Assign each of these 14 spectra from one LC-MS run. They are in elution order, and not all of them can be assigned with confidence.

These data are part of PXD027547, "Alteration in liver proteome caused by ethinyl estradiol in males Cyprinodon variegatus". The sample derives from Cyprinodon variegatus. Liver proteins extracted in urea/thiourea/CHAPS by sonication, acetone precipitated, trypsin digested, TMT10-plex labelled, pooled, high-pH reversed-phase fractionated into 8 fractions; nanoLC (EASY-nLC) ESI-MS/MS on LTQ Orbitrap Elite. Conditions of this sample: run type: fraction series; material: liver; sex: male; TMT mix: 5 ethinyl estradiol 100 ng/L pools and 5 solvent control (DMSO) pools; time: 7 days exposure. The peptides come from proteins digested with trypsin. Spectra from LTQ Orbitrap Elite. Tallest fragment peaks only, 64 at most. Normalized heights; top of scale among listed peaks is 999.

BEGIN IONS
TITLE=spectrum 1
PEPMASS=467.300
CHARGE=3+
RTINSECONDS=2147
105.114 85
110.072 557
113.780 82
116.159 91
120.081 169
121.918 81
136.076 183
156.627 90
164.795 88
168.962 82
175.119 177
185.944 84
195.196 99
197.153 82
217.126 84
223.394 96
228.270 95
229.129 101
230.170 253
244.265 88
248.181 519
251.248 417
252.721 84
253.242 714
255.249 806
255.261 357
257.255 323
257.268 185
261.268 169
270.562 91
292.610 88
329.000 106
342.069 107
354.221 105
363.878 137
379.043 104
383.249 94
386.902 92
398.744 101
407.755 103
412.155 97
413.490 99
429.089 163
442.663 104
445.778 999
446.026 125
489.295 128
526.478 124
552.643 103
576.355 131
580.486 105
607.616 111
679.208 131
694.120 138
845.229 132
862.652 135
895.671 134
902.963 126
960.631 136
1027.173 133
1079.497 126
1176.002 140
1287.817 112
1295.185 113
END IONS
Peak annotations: none
Potential peptides: unknown

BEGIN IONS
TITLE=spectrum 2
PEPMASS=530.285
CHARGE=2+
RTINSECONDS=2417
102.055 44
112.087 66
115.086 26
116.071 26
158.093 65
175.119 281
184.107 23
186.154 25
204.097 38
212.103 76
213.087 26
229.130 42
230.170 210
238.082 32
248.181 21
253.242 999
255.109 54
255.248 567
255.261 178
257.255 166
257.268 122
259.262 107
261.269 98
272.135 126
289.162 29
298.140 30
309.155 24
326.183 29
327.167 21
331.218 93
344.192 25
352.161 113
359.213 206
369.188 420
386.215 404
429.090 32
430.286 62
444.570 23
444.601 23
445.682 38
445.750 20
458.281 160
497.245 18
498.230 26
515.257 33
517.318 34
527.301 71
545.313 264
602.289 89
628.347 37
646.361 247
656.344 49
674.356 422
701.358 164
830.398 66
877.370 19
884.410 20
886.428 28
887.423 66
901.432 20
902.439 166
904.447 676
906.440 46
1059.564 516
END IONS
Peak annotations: 175.119: y1; 289.162: y2; 386.215: y3; 515.257: y4; 602.289: y5; 701.358: y6; 359.213: b1; 458.281: b2; 545.313: b3; 674.356: b4; 158.093: y1-NH3; 272.135: y2-NH3; 369.188: y3-NH3; 497.245: y4-H2O; 498.230: y4-NH3; 527.301: b3-H2O; 656.344: b4-H2O; 331.218: a1; 430.286: a2; 517.318: a3; 646.361: a4; 1059.564: p; 102.055: E immonium; 112.087: R-NH3 immonium; 230.170: tag ion
Potential peptides:
#1 (tmt)-EVSEPNR: 0.98

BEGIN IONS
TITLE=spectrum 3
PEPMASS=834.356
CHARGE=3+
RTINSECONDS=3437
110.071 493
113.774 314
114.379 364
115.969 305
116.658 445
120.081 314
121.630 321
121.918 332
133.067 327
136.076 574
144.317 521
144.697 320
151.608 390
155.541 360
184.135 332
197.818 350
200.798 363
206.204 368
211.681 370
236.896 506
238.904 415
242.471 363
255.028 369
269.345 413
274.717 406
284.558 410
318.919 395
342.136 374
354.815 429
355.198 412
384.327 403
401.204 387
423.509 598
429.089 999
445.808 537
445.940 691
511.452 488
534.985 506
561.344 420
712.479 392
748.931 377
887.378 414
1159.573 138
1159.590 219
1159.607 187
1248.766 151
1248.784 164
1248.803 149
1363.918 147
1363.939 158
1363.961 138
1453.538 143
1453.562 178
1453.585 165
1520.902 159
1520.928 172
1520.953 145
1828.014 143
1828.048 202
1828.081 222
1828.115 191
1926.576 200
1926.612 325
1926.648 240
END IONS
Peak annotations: none
Potential peptides: not identified

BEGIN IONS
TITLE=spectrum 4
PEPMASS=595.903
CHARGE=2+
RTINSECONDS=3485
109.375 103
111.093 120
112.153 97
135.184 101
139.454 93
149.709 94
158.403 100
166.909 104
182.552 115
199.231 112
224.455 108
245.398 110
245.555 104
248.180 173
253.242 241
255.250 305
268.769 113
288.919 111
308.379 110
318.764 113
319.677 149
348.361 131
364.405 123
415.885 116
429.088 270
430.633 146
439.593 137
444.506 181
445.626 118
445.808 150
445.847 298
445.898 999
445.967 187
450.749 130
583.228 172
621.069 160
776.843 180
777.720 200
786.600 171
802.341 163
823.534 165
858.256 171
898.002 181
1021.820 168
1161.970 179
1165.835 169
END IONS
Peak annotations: none
Potential peptides: none found

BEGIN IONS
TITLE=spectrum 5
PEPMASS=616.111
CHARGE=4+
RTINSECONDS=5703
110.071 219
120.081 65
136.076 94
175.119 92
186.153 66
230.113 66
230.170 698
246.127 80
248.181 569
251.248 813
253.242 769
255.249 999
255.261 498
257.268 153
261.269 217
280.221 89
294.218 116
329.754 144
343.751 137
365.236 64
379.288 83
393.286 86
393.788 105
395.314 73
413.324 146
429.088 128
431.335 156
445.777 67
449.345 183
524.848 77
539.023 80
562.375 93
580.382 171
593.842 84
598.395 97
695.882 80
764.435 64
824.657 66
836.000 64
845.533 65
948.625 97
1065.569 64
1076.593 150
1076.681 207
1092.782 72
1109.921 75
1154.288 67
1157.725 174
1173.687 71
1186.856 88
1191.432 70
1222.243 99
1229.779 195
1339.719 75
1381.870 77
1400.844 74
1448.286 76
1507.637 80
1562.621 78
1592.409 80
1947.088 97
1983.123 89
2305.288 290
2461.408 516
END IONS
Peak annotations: 175.119: y1; 294.218: b1^2+; 343.751: b2^2+; 393.286: b3^2+; 948.625: b4; 1076.681: b5; 2461.408: p; 120.081: F immonium; 136.076: Y immonium; 230.170: tag ion
Potential peptides:
#1 (tmt)-K(tmt)VVYQQFTNDK(tmt)FTR: 0.50

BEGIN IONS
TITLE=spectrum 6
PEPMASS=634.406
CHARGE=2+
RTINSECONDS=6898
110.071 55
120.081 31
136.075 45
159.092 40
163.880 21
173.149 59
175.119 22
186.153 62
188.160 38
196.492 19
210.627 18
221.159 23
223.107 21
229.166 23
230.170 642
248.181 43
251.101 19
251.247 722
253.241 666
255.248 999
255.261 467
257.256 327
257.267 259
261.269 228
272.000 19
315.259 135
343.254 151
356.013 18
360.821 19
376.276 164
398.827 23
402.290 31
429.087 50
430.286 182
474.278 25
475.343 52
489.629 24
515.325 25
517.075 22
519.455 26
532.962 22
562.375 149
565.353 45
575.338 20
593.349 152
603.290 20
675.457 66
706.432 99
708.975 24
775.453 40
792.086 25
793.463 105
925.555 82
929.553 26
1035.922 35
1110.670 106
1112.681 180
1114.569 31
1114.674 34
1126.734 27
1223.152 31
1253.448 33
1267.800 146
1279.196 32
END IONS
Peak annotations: 376.276: y1; 475.343: y2; 562.375: y3; 675.457: y4; 925.555: y6; 343.254: b1; 430.286: b2; 593.349: b3; 706.432: b4; 793.463: b5; 575.338: b3-H2O; 775.453: b5-H2O; 315.259: a1; 402.290: a2; 565.353: a3; 1267.800: p; 136.075: Y immonium; 230.170: tag ion
Potential peptides:
#1 (tmt)-LSYLSVK(tmt): 0.90

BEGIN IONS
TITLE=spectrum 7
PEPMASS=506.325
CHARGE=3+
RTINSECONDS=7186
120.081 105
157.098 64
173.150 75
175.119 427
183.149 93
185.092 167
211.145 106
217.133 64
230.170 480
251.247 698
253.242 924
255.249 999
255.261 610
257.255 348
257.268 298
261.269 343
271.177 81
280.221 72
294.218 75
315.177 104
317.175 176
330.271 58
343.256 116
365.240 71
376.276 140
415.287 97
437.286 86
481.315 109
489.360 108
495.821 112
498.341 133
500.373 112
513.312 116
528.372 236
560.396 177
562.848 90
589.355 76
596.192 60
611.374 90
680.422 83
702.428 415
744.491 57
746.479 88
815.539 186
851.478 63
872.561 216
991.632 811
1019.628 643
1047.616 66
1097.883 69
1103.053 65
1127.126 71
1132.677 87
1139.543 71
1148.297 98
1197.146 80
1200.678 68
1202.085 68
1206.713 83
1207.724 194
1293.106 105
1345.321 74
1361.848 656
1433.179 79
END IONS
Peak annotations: 175.119: y1; 498.341: y4; 702.428: y6; 294.218: b1^2+; 815.539: b3; 872.561: b4; 1019.628: b5; 271.177: y2-NH3; 481.315: y4-NH3; 991.632: a5; 120.081: F immonium; 230.170: tag ion
Potential peptides:
#1 (tmt)-K(tmt)LDGFPLLR: 0.70

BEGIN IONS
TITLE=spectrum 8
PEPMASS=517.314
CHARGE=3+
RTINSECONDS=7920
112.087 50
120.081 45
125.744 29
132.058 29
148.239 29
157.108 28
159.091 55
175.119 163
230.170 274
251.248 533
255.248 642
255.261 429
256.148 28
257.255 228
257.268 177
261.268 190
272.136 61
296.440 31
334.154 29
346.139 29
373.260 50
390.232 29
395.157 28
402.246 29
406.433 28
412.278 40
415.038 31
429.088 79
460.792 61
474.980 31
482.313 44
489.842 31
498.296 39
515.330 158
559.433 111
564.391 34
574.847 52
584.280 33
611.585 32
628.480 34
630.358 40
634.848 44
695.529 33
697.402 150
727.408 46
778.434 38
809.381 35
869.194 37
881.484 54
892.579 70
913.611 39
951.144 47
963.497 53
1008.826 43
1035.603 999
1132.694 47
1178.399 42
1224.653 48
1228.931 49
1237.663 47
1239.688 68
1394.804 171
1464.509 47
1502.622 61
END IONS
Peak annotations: 175.119: y1; 402.246: y3; 515.330: y4; 630.358: y5; 963.497: y7; 460.792: b3^2+; 1035.603: b4; 574.847: b5^2+; 157.108: y1-H2O; 272.136: y2-NH3; 559.433: a1; 892.579: a3; 112.087: R-NH3 immonium; 120.081: F immonium; 159.091: W immonium; 230.170: tag ion
Potential peptides:
#1 (tmt)-K(tmt)WFDLLNR: 0.80

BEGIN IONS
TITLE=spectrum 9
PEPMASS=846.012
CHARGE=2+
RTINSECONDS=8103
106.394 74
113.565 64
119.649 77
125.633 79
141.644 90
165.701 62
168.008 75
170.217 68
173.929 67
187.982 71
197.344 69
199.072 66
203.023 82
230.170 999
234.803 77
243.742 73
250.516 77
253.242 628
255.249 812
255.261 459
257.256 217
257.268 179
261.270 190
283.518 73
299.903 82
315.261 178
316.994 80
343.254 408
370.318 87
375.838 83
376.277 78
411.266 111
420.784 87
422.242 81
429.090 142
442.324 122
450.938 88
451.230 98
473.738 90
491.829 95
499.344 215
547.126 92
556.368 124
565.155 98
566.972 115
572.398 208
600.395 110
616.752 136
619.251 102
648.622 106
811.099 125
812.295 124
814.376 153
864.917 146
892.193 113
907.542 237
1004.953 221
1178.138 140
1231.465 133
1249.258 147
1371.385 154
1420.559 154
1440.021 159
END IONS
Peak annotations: 376.277: y1; 907.542: y6; 343.254: b1; 442.324: b2; 499.344: b3; 600.395: b4; 315.261: a1; 572.398: a4; 230.170: tag ion
Potential peptides:
#1 (tmt)-IVGTPSPSSLFK(tmt): 0.80

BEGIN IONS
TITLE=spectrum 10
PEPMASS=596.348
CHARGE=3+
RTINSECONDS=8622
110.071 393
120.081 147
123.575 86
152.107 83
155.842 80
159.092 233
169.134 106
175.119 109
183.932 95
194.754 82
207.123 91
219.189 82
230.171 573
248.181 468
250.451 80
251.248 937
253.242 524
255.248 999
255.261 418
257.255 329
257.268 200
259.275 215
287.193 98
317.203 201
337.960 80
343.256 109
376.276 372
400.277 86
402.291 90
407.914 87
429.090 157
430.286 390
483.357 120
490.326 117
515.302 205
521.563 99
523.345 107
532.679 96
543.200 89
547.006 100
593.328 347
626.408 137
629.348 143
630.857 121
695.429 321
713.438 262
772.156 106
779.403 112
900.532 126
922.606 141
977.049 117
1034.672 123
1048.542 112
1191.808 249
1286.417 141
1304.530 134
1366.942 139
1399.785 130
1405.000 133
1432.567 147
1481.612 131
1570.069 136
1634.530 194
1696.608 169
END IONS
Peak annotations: 376.276: y1; 593.328: y3; 779.403: y4; 630.857: y9^2+; 317.203: b1; 430.286: b2; 626.408: b4; 713.438: b5; 695.429: b5-H2O; 402.291: a2; 159.092: W immonium; 230.171: tag ion
Potential peptides:
#1 (tmt)-SLPVSVPVWGC(cam)K(tmt): 0.95

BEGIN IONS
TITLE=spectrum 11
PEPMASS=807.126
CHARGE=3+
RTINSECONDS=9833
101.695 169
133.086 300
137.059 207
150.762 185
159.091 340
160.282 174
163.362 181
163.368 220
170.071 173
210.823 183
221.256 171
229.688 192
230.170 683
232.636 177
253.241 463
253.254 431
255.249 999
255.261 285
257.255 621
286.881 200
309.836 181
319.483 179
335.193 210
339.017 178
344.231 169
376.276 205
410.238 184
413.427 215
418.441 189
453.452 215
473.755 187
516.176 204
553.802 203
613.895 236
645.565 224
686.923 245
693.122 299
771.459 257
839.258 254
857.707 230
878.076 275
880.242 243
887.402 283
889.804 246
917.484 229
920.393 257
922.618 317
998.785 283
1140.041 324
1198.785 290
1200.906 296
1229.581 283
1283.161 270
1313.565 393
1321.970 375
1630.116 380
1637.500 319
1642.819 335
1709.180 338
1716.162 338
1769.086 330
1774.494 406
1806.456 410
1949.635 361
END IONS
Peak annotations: none
Potential peptides: none found

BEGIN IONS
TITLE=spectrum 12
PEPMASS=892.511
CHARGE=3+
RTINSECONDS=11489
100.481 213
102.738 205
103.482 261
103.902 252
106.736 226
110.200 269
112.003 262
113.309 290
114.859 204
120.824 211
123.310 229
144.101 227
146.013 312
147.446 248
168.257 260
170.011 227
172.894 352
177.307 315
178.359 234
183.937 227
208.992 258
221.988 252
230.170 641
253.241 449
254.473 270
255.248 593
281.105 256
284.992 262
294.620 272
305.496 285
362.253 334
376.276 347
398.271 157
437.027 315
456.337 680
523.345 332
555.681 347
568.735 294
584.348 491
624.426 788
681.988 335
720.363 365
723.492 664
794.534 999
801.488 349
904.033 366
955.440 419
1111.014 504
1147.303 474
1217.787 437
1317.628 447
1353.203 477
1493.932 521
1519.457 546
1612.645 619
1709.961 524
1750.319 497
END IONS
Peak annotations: 376.276: y1; 523.345: y2; 456.337: b2; 624.426: b4; 723.492: b5; 794.534: b6; 230.170: tag ion
Potential peptides:
#1 (tmt)-IIPAVASTNAVIAAAC(cam)ATEVFK(tmt): 0.90

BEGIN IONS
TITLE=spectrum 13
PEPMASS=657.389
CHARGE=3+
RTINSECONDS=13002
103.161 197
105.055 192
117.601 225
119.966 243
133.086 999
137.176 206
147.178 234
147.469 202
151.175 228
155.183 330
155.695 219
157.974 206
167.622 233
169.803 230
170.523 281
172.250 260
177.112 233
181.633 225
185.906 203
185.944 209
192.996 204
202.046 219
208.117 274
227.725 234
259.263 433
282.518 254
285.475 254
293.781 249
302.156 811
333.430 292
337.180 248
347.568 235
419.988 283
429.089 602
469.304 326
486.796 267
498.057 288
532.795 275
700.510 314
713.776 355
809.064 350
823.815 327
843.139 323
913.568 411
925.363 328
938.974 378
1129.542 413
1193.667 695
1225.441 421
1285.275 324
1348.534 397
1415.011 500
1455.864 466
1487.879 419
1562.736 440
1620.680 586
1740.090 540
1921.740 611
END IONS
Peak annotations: none
Potential peptides: no confident match

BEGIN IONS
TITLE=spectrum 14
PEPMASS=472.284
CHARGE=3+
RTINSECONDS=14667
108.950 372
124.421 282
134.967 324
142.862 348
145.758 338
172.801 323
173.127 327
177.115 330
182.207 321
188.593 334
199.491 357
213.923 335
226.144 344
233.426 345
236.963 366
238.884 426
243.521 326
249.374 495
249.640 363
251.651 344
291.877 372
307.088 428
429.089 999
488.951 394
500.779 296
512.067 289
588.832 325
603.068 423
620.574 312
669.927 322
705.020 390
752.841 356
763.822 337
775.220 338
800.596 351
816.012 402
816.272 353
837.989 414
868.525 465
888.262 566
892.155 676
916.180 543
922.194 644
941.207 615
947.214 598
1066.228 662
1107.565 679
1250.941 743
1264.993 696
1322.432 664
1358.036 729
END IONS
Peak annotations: none
Potential peptides: not identified